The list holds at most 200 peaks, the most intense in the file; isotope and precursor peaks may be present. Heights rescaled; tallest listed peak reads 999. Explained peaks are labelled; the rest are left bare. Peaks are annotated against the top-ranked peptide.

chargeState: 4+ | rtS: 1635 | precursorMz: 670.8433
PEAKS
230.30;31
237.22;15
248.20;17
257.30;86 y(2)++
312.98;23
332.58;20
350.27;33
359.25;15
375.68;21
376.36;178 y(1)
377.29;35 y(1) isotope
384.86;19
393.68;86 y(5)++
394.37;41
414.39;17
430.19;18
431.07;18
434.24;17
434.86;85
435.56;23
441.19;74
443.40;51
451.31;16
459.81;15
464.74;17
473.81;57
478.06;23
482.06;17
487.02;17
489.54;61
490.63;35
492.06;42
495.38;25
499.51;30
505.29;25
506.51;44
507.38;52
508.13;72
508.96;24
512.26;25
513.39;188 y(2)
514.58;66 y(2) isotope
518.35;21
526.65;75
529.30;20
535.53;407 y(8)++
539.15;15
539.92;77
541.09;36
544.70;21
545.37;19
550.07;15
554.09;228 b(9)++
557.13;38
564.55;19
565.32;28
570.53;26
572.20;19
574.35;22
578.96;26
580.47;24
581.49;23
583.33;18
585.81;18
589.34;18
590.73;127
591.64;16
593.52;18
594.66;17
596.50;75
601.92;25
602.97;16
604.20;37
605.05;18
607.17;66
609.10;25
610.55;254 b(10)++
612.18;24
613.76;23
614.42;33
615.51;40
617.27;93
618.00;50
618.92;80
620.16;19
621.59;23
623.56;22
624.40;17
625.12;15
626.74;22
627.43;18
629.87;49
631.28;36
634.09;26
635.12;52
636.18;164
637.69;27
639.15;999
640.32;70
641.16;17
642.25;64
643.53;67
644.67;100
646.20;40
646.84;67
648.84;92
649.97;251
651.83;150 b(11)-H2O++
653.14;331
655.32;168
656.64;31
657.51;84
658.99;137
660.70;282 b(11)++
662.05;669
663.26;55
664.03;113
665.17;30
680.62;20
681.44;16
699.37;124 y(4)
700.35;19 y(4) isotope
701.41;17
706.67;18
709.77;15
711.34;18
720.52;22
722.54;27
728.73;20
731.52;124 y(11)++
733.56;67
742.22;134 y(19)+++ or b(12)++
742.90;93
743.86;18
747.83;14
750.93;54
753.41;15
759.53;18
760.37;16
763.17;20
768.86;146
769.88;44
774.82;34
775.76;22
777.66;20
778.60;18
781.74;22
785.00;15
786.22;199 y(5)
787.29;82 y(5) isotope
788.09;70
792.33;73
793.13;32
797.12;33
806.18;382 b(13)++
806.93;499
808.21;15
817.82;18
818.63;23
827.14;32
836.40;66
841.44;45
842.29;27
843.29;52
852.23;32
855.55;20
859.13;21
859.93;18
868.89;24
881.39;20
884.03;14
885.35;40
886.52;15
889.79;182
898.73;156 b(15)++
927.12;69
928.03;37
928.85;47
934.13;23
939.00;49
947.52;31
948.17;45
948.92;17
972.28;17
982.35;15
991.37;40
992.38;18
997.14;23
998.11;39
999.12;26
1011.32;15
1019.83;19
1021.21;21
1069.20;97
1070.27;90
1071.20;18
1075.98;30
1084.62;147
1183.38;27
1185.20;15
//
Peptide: [TMT6plex]-RAGSSGNSC[Carbamidomethyl]ITYQPSVSGEHK[TMT6plex]
Assignment confidence: very high, 99%
Formula: C106[13C]8H184N32[15N]2O38S; Precursor error: +0.0 ppm; Matched intensity: 25%; Backbone bonds with an ion: 9 of 20; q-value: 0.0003; From protein: Phosphatidylinositol 4-phosphate 5-kinase type-1 alpha (PIP5K1A, Q99755); Residues: 472-492; Species: Homo sapiens

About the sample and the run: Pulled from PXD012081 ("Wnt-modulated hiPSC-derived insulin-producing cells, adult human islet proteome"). The biological material was derived from Homo sapiens. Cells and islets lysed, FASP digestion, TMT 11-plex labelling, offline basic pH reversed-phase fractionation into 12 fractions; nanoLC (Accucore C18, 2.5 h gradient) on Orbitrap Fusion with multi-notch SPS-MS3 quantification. Experimental condition: run type: fraction series; material: hiPSC-derived pancreatic endocrine cells and adult pancreatic islets (mixed in TMT pool); extract: basic pH reversed-phase peptide fraction. The digest was prepared with trypsin. Instrument: Orbitrap Fusion; fragmentation: CID. The fragment scans are low resolution (about ±0.5 m/z).